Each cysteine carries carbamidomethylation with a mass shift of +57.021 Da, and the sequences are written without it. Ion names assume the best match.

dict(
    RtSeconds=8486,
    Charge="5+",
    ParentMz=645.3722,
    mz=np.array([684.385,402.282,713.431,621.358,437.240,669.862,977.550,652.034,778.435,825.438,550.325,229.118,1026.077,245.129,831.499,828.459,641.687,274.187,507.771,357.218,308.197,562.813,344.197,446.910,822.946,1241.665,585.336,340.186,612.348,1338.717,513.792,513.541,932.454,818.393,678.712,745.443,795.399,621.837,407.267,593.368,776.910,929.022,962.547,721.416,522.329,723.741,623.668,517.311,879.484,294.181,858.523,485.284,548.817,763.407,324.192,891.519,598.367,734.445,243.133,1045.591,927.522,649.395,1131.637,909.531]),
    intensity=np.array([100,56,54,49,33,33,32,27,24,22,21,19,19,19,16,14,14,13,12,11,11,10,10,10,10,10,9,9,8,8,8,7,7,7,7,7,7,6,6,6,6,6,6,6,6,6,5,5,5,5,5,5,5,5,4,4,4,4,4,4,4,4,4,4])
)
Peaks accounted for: y3 at 402.282 | y4 at 517.311 | y6 at 713.431 | y6++ at 357.218 | y7 at 828.459 | y8 at 927.522 | y14++ at 822.946 | y15++ at 879.484 | y16++ at 929.022 | y17++ at 977.550 | y17+++ at 652.034 | y18++ at 1026.077 | y18+++ at 684.385 | b2 at 229.118 | b6 at 649.395 | b7 at 778.435 | b8 at 891.519 | y5-H2O at 598.367 | b3-H2O at 324.192 | internal LE at 243.133 | internal PPV at 294.181 | internal LPP at 308.197 | internal PLE at 340.186 | internal VLPP at 407.267 | internal PPLE at 437.240 | internal PPLEL at 550.325 | internal PPLELA at 621.358
Peptide candidates:
- EVLPPLELAPLPPVLPREPTHVDPVDVRK - 0.99
PTMs: none | Elemental formula: C149H244N38O41 | Intensity explained: 63% | Backbone bonds with an ion: 14 of 28 | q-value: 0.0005 | Protein: MICOS complex subunit MIC60-1 (immt-1, Q22505) | Position in protein: 114-142

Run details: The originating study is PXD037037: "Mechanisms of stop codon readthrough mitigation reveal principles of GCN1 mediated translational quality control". Species listed for the study: Caenorhabditis elegans and Homo sapiens. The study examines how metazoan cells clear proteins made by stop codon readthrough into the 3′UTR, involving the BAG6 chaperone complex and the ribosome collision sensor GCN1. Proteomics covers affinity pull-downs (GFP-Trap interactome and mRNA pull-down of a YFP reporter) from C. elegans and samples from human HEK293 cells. Enzymatic digestion was performed using trypsin. Mass spectrometer Q Exactive HF, fragmentation HCD.